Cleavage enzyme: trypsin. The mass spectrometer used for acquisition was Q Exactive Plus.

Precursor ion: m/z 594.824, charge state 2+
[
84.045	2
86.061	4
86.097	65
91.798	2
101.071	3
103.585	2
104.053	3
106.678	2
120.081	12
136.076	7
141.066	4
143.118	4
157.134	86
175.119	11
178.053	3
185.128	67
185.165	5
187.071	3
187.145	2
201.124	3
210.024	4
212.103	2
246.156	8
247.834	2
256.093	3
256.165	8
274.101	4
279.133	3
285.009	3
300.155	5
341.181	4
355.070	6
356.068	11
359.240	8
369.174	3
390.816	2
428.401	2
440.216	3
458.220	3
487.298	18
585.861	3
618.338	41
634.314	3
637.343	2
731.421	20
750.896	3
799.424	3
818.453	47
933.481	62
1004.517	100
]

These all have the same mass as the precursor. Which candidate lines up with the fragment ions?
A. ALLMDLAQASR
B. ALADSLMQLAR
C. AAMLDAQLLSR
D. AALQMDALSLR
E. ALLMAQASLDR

Choice B (ALADSLMQLAR). b and y ions matched in the spectrum: 3 for A, 12 for B, 1 for C, 3 for D and 3 for E.

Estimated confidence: 99%
Ions assigned:
  1004.517 y_9
  157.134 a_2
  185.128 b_2
  86.097 Imm-L/I
  933.481 y_8
  818.453 y_7
  618.338 y_5
  731.421 y_6
  487.298 y_4
  175.119 y_1
  256.165 b_3
  246.156 y_2
  359.240 y_3
  300.155 int LAD
  274.101 int ADS
  458.220 b_5
  256.093 int ADS-H2O
  101.071 Imm-Q
  187.071 int AD
  104.053 Imm-M
  201.124 int SL
  440.216 b_5-H2O
  84.045 Imm-Q-NH3